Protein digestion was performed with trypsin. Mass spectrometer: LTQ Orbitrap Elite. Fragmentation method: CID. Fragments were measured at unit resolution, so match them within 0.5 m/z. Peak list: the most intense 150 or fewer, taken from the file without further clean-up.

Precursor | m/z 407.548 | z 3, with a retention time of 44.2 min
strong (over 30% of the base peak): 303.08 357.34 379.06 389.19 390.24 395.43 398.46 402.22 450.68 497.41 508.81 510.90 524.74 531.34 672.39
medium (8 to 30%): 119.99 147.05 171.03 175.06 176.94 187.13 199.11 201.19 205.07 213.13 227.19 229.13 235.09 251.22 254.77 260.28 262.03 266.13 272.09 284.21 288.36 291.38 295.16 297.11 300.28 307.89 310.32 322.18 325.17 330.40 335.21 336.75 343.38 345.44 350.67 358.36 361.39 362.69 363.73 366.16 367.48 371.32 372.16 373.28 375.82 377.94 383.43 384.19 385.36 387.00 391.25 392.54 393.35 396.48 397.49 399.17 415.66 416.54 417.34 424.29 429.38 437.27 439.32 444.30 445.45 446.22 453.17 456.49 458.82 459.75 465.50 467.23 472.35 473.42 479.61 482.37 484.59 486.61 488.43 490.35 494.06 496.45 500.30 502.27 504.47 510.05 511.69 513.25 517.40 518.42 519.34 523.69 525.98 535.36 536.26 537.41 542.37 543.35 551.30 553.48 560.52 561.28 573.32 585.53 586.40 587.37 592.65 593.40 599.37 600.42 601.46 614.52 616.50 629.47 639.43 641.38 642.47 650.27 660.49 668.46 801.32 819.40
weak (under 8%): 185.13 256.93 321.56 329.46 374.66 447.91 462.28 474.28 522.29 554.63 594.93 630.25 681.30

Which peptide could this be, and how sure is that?
1. GFSVVAEEVQR (99%)

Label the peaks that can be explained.
175.06: y1 +R
303.08: y2 +Q
402.22: y3 +V
531.34: y4 +E
465.50: y8^2+
508.81: y9^2+ +S
205.07: b2 +GF
490.35: b5 +SVV
561.28: b6 +A
819.40: b8 +EE
450.68: b9-18^2+
119.99: immonium F